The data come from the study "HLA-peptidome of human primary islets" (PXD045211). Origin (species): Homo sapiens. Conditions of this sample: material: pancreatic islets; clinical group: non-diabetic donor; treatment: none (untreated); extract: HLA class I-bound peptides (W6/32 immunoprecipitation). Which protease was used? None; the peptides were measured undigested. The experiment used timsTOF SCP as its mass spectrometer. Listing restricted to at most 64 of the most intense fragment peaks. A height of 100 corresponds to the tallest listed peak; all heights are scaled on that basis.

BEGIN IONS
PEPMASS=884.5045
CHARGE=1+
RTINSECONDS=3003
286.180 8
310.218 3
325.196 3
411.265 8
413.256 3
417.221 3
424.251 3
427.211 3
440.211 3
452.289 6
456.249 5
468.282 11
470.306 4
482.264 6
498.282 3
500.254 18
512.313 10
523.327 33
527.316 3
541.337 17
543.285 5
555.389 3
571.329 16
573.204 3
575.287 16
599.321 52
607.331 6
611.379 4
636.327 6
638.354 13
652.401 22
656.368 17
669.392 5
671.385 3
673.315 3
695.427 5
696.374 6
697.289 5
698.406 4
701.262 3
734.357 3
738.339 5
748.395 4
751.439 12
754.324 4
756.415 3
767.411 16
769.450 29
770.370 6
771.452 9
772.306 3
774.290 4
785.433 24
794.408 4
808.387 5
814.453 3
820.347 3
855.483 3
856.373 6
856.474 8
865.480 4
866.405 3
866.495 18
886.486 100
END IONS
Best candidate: VPITGMPAV
Estimated probability: 99%
Precursor mass error: +15.3 ppm
Share of listed intensity explained: 31%
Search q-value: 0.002
Neutral mass: 883.497 Da
Stretches of unproven order: P2-I3
Peak labels: y3+ = 286.180, y4+ = 417.221, y6+ = 575.287, y8+ = 785.433, b3+ = 310.218, b4+ = 411.265, b5+ = 468.282, b6+ = 599.321, b7+ = 696.374, b8+ = 767.411, a6+ = 571.329, p-H2O+ = 866.495, internal PITGM = 500.254